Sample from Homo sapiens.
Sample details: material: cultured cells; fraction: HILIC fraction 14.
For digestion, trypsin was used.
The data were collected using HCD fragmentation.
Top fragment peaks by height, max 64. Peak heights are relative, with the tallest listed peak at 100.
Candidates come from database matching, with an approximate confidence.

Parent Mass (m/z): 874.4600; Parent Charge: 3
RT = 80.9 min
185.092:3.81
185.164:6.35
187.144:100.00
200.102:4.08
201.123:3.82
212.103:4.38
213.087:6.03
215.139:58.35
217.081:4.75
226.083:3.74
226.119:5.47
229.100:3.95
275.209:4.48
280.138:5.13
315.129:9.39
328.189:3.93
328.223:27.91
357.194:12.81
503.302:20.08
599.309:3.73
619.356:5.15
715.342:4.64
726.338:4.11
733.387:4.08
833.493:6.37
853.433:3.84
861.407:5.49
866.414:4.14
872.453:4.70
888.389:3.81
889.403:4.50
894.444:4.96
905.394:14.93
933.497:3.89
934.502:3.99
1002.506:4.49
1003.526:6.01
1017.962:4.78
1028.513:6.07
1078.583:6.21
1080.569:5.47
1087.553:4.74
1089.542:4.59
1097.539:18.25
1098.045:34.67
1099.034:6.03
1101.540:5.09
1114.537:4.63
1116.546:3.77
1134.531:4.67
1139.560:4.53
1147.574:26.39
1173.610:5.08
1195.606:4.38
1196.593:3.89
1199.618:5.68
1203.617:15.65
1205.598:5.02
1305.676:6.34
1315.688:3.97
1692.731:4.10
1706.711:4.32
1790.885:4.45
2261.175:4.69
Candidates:
- TILVYSRPPC(+57.02)QPQFSLTEPMKK at M+1, probability 90%
Modified residues: carbamidomethylation on C10
Chemical formula: C118H190N30O33S2
Explained intensity: 59%
Taxon: Homo sapiens
Matched peaks:
185.092:3.81 (none)
185.164:6.35 (none)
187.144:100.00 (a2)
200.102:4.08 (none)
201.123:3.82 (int. SL)
212.103:4.38 (none)
213.087:6.03 (none)
215.139:58.35 (b2)
217.081:4.75 (none)
226.083:3.74 (none)
226.119:5.47 (int. QP)
229.100:3.95 (int. PM)
275.209:4.48 (y2)
280.138:5.13 (none)
315.129:9.39 (none)
328.189:3.93 (none)
328.223:27.91 (b3)
357.194:12.81 (int. PMK)
503.302:20.08 (y4)
599.309:3.73 (none)
619.356:5.15 (none)
715.342:4.64 (none)
726.338:4.11 (none)
733.387:4.08 (y6)
833.493:6.37 (b7)
853.433:3.84 (none)
861.407:5.49 (none)
866.414:4.14 (none)
872.453:4.70 (none)
888.389:3.81 (none)
889.403:4.50 (none)
894.444:4.96 (y15^2)
905.394:14.93 (none)
933.497:3.89 (y8)
934.502:3.99 (y8 M+1)
1002.506:4.49 (none)
1003.526:6.01 (none)
1017.962:4.78 (none)
1028.513:6.07 (none)
1078.583:6.21 (none)
1080.569:5.47 (y9)
1087.553:4.74 (none)
1089.542:4.59 (none)
1097.539:18.25 (y18^2)
1098.045:34.67 (y18^2 M+1)
1099.034:6.03 (none)
1101.540:5.09 (none)
1114.537:4.63 (none)
1116.546:3.77 (none)
1134.531:4.67 (none)
1139.560:4.53 (none)
1147.574:26.39 (none)
1173.610:5.08 (none)
1195.606:4.38 (none)
1196.593:3.89 (none)
1199.618:5.68 (none)
1203.617:15.65 (y20^2)
1205.598:5.02 (none)
1305.676:6.34 (y11)
1315.688:3.97 (b11)
1692.731:4.10 (none)
1706.711:4.32 (none)
1790.885:4.45 (none)
2261.175:4.69 (none)